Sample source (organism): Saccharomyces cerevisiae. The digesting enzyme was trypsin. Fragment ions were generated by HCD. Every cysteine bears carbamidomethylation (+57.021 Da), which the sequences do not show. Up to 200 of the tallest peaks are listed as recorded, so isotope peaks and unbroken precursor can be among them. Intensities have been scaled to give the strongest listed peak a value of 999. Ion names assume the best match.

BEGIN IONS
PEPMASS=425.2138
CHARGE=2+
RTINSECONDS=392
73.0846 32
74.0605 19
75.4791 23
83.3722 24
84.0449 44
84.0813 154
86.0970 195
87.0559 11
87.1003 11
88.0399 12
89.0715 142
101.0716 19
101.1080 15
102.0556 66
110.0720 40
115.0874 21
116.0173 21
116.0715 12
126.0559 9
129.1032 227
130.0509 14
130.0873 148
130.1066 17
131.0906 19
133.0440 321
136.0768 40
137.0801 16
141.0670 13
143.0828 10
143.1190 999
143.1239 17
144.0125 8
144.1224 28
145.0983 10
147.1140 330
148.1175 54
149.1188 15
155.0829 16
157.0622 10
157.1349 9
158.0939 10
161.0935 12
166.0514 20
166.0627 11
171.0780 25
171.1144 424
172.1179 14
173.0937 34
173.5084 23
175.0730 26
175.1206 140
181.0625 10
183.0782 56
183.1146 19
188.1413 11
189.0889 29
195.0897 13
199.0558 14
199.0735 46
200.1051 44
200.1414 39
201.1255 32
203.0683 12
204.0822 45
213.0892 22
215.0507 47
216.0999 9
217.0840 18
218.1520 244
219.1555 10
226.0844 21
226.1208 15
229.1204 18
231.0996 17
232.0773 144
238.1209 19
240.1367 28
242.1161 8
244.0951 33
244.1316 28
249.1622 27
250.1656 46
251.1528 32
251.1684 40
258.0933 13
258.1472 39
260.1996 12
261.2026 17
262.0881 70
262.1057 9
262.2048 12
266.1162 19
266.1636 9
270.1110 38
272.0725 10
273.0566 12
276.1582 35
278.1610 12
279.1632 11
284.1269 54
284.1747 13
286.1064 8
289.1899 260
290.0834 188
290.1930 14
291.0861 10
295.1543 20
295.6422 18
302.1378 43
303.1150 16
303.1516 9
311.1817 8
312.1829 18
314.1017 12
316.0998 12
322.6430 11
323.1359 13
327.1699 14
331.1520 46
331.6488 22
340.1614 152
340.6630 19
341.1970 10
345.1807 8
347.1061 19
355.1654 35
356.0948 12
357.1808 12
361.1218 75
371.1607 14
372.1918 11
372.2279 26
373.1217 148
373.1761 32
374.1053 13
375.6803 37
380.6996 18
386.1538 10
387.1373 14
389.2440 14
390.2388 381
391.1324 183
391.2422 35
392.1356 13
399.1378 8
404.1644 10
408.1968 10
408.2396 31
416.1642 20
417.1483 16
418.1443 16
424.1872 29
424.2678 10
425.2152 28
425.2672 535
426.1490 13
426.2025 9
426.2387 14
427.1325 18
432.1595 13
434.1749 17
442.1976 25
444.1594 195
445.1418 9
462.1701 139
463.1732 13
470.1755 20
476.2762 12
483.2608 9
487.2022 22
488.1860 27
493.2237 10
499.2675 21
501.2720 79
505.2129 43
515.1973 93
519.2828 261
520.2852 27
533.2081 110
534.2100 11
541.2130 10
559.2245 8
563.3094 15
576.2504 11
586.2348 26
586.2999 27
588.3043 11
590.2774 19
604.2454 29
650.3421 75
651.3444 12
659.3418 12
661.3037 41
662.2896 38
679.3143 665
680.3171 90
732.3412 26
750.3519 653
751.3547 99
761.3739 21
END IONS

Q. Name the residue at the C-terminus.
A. K = lysine.

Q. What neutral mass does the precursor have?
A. 848.413 Da, where the mass equals 2 times (m/z − 1.00728).

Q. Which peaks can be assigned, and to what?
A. 147.1140 y1 +K, 218.1520 y2 +A, 289.1899 y3 +A, 390.2388 y4 +T, 519.2828 y5 +E, 679.3143 y6 +C, 340.1614 y6^2+, 750.3519 y7 +A, 375.6803 y7^2+, 171.1144 b2 +VA, 129.1032 y1-H2O, 130.0873 y1-NH3, 200.1414 y2-H2O, 201.1255 y2-NH3, 372.2279 y4-H2O, 501.2720 y5-H2O, 661.3037 y6-H2O, 662.2896 y6-NH3, 331.1520 y6-H2O^2+, 331.6488 y6-NH3^2+, 732.3412 y7-H2O, 143.1190 a2, 303.1516 a3, 425.2152 parent^2+, 115.0874 int(AA-CO), 143.0828 int(AA), 145.0983 int(TA-CO), 155.0829 int(TA-H2O), 173.0937 int(TA), 204.0822 int(AC-CO), 213.0892 int(ET-H2O), 226.1208 int(TAA-H2O), 231.0996 int(ET), 232.0773 int(AC), 244.1316 int(TAA), 262.0881 int(CE-CO), 272.0725 int(CE-H2O), 284.1269 int(ETA-H2O), 290.0834 int(CE), 302.1378 int(ETA), 361.1218 int(ACE), 373.1217 int(CET-H2O), 373.1761 int(ETAA), 391.1324 int(CET), 462.1701 int(ACET), 74.0605 immonium T, 84.0449 immonium E-H2O, 84.0813 immonium K-NH3, 101.1080 immonium K, 102.0556 immonium E, 133.0440 immonium C(cam), 130.1066 y1-H2O isotope, 131.0906 y1-NH3 isotope, 144.1224 a2 isotope, 148.1175 y1 isotope, 149.1188 y1 2nd isotope, 172.1179 b2 isotope, 219.1555 y2 isotope, 290.1930 y3 isotope, 291.0861 int(CE) isotope, 340.6630 y6^2+ isotope, 391.2422 y4 isotope, 392.1356 int(CET) isotope, 463.1732 int(ACET) isotope, 520.2852 y5 isotope, 680.3171 y6 isotope, 751.3547 y7 isotope

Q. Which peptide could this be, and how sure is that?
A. VACETAAK
Assignment confidence: 99%
Other possibilities: -

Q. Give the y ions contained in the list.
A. y1, y2, y3, y4, y5, y6 and y7.

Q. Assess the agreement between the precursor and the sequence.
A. m/z calculated: 425.2104. Resulting error: +8.0 ppm.